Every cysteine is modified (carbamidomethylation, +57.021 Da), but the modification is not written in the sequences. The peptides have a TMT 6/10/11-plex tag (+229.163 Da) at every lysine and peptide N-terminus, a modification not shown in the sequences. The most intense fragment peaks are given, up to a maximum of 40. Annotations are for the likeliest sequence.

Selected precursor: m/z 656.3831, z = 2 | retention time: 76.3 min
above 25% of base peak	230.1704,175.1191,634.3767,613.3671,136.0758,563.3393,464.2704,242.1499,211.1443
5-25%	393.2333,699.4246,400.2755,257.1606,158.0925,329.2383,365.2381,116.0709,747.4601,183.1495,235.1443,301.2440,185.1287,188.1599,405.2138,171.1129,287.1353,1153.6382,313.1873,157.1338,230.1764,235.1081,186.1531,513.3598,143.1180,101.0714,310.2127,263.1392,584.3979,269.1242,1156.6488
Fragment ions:
175.1191: y1+
393.2333: b1+
464.2704: b2+
563.3393: b3+
634.3767: b4+
747.4601: b5+
158.0925: y1-NH3+
257.1606: y2-NH3+
365.2381: a1+
143.1180: internal AV-CO
157.1338: internal AL-CO
171.1129: internal AV
185.1287: internal AL
235.1443: internal YV-CO
242.1499: internal LQ
263.1392: internal YV
313.1873: internal ALQ
405.2138: internal LQY
101.0714: immonium Q
136.0758: immonium Y
230.1704: cleaved tag
Likeliest peptide: YAVALQYVR (secure)
Formula: C59[13C]4H99N14[15N]O15; Calculated mass: 1310.7550 Da; Bond coverage: 6 of 8; Protein: 5'-3' exoribonuclease 2 homolog (Rat1, Q9VM71); Organism: Drosophila melanogaster

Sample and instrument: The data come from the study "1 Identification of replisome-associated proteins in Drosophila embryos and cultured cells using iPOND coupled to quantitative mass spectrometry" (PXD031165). The sample derives from Drosophila melanogaster. Conditions of this sample: material: whole embryos; time: 3-5 h after egg laying (post-MZT); extract: iPOND streptavidin pull-down of EdU-labelled nascent chromatin; multiplexed conditions: EdU pulse and thymidine chase replicates. Proteins were cut into peptides with trypsin. Acquired with HCD fragmentation.